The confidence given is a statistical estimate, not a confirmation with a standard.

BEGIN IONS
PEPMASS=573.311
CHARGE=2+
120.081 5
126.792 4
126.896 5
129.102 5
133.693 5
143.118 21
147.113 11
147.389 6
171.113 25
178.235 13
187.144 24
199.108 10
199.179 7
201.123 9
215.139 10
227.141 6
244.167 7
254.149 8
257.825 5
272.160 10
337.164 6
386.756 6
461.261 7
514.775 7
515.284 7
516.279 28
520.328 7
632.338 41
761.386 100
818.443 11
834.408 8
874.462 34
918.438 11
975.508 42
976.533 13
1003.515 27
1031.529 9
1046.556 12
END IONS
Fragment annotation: 143.12: a2; 171.11: b2; 187.14: internal TL-CO; 201.12: internal SL; 215.14: internal TL; 244.17: a3; 254.15: b3-H2O; 272.16: b3; 514.78: y9-H2O++; 632.34: y5; 761.39: y6; 874.46: y7; 975.51: y8; 1046.56: y9
Match: VATLESLQER
Assignment confidence: very strong, 99%
PTMs: none
Calculated monoisotopic mass: 1144.6088 Da
Explained intensity: 62%
Cleavages seen: 5 of 9
Protein's organism: Trichoplusia ni
Order not shown by the fragments: S6-R10

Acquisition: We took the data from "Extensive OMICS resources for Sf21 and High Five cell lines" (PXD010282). The study's record names Spodoptera frugiperda and Trichoplusia ni. Recorded for this sample: strain: High Five; material: cells; extract: tryptic peptides, high pH reversed-phase prefractionated; method: MaxQuant Andromeda peak list, HCD FTMS. Cleavage enzyme: trypsin. Peaks come from MaxQuant's processed lists, in which most multiply charged fragments are given as 1+.